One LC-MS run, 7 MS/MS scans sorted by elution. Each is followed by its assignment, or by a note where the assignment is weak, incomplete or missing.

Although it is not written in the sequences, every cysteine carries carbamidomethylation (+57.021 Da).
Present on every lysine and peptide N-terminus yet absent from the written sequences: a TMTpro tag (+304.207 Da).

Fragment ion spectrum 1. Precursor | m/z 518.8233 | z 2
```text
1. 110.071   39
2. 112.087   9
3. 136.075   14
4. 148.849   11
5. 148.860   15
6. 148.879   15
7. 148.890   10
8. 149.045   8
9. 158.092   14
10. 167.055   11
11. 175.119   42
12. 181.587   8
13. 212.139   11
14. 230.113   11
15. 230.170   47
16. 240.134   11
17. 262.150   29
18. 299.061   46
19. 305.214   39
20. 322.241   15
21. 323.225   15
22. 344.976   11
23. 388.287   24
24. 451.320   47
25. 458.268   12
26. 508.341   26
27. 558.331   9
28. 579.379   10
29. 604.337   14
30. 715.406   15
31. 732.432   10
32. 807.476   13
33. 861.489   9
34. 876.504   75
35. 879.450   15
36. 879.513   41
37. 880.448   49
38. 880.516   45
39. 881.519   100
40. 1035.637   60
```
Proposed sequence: none found

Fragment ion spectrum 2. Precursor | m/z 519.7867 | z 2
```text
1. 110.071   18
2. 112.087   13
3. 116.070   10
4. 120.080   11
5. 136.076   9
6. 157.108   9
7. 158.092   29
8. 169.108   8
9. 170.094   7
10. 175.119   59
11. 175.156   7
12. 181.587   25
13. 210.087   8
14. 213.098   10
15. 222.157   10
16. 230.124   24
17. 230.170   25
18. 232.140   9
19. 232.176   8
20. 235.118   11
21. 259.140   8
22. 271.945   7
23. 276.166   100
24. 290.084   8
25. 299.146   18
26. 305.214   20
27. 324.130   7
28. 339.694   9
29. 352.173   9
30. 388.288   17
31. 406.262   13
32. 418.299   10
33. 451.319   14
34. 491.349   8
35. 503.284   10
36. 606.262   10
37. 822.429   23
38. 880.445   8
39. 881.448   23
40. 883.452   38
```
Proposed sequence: no peptide assigned

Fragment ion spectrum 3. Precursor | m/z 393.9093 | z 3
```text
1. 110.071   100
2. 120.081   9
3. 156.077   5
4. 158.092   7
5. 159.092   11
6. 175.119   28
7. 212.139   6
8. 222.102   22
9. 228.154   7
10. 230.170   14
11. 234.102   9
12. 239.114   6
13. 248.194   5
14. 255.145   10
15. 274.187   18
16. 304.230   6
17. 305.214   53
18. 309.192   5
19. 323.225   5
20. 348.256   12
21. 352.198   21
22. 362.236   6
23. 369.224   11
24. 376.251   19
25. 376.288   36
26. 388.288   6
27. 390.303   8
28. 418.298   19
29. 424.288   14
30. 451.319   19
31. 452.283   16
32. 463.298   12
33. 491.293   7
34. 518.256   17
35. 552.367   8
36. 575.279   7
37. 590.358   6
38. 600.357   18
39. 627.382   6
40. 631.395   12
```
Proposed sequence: no confident match

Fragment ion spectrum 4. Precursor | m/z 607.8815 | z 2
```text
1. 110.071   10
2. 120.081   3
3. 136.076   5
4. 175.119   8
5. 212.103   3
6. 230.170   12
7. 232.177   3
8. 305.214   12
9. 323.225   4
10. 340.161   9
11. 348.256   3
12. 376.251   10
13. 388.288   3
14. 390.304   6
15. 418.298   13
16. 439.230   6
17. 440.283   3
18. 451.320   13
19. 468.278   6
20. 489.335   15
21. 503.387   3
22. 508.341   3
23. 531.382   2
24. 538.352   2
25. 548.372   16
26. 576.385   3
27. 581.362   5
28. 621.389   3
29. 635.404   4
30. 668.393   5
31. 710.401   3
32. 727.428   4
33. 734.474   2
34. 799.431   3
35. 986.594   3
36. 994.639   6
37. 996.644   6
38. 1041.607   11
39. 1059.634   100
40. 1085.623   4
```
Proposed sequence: AIPNQVIR
Match confidence: 0.35
Other possibilities: something else [0.65]
Matched peaks:
y1+ 175.12
intact tag 305.21
a1+ 348.26
b1+ 376.25
b2+ 489.34

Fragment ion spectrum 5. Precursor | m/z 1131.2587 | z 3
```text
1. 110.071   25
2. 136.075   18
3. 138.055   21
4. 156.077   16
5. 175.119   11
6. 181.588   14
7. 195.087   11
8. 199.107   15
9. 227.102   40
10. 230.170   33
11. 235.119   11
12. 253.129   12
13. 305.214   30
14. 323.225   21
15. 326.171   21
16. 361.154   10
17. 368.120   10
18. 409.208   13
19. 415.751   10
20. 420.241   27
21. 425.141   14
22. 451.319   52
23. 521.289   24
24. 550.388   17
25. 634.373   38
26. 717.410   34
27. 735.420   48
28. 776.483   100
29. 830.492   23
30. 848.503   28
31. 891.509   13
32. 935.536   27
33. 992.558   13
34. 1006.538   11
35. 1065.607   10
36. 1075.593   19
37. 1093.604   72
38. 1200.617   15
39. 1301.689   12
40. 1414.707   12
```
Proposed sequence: none found

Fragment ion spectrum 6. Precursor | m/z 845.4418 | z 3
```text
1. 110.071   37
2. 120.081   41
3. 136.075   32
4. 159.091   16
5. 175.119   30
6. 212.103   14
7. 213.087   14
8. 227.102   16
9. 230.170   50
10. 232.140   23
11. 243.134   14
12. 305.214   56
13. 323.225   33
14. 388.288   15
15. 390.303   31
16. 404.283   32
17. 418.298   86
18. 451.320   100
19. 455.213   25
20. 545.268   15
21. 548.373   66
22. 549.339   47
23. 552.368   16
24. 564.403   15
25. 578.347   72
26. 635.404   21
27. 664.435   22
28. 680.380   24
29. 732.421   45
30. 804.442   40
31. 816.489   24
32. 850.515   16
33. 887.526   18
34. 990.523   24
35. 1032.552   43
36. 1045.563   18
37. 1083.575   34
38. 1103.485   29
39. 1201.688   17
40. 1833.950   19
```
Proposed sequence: unidentified

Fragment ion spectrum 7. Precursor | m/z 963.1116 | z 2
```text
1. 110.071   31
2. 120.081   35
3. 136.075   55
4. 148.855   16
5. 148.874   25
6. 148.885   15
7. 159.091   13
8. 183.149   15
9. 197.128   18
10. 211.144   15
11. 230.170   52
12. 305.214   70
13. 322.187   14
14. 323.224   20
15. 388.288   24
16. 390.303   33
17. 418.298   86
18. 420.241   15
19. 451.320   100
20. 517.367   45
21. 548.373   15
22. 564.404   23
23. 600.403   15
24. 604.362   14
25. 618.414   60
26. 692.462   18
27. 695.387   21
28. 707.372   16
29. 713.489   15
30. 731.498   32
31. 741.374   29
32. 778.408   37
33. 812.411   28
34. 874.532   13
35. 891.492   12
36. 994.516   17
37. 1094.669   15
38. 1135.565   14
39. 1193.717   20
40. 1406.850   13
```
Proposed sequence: no reliable match

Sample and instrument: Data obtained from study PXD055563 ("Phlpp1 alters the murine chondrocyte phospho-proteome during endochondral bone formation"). The analysed material came from Mus musculus. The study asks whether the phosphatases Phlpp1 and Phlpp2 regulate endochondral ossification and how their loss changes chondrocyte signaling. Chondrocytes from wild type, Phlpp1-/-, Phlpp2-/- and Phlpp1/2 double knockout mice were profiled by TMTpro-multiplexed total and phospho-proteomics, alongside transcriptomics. Sample conditions: material: chondrocytes; extract: total protein (unenriched); fraction: 06. Protease used: trypsin. The measurements were made on Orbitrap Fusion Lumos.